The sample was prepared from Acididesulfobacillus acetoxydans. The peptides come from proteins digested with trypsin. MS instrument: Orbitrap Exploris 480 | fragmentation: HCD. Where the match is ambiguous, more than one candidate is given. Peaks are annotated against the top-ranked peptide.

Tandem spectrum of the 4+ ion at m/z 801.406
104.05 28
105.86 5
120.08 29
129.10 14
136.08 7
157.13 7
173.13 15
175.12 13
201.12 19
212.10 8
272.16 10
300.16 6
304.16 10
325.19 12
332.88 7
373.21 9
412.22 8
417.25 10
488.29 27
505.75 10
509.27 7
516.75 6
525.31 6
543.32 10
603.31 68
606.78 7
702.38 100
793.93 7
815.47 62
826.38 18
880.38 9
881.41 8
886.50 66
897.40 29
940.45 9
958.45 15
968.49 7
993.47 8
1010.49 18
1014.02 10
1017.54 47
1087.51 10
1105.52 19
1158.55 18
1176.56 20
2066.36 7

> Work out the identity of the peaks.
104.05 imm. M, 120.08 imm. F, 173.13 a2, 175.12 y1, 201.12 b2, 212.10 int. PN, 272.16 b3, 300.16 int. DAL, 304.16 y2, 325.19 int. PNL, 373.21 b4, 412.22 b5-H2O, 417.25 y3, 488.29 y4, 509.27 y9²⁺, 525.31 b6-H2O, 543.32 b6, 603.31 y5, 702.38 y6, 815.47 y7, 886.50 y8, 940.45 b11-H2O, 958.45 b11, 1014.02 y19²⁺, 1017.54 y9, 1087.51 b12-H2O, 1105.52 b12, 1158.55 b13-H2O, 1176.56 b13

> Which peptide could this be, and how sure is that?
SLATGIGDEGGFAPNLNSNADALMAIVDAIER
P(correct): 0.99
Next best: none

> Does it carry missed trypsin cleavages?
There are none.

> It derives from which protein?
Enolase (eno, A0A8S0W6A8), residues 197 to 228.

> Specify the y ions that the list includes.
y1, y2, y3, y4, y5, y6, y7, y8, y9 and y19.

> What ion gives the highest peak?
m/z 702.38 is assigned as y6, that is, the last 6 residues (VDAIER), charge 1+.